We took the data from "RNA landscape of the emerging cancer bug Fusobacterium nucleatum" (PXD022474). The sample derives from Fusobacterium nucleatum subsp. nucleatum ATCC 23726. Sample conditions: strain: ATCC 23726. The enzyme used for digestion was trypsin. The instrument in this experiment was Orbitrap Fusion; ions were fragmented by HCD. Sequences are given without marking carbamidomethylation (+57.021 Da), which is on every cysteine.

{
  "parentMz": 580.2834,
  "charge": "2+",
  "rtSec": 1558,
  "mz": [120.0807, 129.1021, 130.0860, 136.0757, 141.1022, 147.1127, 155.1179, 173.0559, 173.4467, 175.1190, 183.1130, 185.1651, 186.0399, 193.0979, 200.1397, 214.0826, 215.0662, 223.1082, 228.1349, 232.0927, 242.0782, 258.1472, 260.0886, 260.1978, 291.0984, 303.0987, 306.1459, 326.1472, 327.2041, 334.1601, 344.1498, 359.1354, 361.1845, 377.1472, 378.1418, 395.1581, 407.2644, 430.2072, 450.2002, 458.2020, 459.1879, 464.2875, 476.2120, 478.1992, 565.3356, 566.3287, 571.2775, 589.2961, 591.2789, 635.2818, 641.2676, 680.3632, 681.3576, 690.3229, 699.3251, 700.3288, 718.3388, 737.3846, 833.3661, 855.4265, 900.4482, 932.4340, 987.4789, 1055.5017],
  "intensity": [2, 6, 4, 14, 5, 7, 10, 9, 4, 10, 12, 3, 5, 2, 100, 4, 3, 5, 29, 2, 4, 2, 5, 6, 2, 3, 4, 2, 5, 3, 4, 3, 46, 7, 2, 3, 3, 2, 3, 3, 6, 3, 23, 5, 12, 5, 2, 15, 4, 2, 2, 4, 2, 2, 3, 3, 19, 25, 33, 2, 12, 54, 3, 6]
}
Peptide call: NIVDELN(deam)GER (99%)
Calculated mass: 1158.5517 Da
Precursor mass error: +0.5 ppm
Explained intensity: 60%
Cleavages seen: 7 of 9
Source protein: Transcription termination/antitermination protein NusA (nusA, D5RDJ3)
Protein positions: 267-276
Protein's organism: Fusobacterium nucleatum
Neutral mass: 1158.552 Da
Residues the ladder does not order: N1-I2, G8-E9
What each peak is:
ion	m/z
int(N(deam)G)	173.0559
y1	175.1190
a2	200.1397
b2	228.1349
b3	327.2041
y3	361.1845
y4-H2O	458.2020
y4-NH3	459.1879
y4	476.2120
b5	571.2775
y5	589.2961
y6-H2O	700.3288
y6	718.3388
y7	833.3661
y8	932.4340